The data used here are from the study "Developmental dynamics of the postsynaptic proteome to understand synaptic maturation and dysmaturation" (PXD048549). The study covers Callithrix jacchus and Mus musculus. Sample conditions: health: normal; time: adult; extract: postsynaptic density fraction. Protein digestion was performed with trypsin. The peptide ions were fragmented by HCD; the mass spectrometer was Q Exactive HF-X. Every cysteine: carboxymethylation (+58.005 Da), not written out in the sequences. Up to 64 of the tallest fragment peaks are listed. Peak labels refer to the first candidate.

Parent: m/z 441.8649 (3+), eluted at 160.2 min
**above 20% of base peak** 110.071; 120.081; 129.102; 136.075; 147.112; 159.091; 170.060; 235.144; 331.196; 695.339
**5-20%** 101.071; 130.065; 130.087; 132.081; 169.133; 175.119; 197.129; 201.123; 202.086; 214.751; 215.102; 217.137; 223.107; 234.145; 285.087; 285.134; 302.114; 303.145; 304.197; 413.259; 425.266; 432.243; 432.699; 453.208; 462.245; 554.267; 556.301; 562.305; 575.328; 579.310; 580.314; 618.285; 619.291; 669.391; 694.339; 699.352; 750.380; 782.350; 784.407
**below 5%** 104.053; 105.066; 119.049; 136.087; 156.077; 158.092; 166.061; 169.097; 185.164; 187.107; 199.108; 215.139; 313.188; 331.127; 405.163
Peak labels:
175.119,y1+ +R
562.305,y4+ +CLI
699.352,y5+ +H
158.092,y1-NH3+
223.107,a2+
331.127,int SQD
101.071,immonium Q
104.053,immonium M
110.071,immonium H
136.075,immonium Y
Peptide candidates:
1. YSQDMHCLIR - 0.90
Modified residues: only the fixed ones | Chemical formula: C55H86N16O18S2 | Explained intensity: 21% | Bond coverage: 3 of 9 | Measured neutral mass: 1322.573 Da
Another precursor seems to contribute: WDFTPSK (2+, m/z 440.71): y1+ 147.112, y2+ 234.145, b2+ 302.114, y3+ 331.196, y4+ 432.243, y5+ 579.310, y6+ 694.339